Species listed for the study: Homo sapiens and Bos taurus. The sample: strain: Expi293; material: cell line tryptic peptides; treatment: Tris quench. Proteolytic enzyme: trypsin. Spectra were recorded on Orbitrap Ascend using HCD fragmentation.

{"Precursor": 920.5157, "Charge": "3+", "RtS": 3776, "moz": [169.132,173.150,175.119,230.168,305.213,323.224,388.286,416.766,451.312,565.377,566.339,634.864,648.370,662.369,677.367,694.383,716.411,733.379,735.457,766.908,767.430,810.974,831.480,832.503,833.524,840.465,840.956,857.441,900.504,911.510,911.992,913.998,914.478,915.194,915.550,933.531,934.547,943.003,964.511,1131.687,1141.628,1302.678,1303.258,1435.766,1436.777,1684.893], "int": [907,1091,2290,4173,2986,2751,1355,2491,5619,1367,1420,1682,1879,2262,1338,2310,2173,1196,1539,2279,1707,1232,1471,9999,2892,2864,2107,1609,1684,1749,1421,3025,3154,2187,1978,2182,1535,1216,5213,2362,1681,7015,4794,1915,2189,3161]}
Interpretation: (tmtpro)-STNK(tmtpro)GTAYTFFTPGNLK(tmtpro)
ID confidence: probable
Chemical formula: C108[13C]21H202N24[15N]6O35 | Calculated mass: 2758.5476 Da | Mass error: -8.1 ppm | Matched intensity: 34% | Bonds covered: 7 of 16 | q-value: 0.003 | Precursor neutral mass: 2758.525 Da
Labelled peaks: {"intact tag": 305.213, "y5 2+": 416.766, "y1": 451.312, "b7 2+": 634.864, "b8 2+": 716.411, "y4": 735.457, "y5": 832.503, "b10 2+": 840.465, "b11 2+": 913.998, "y6-H2O": 915.550, "b12 2+": 964.511}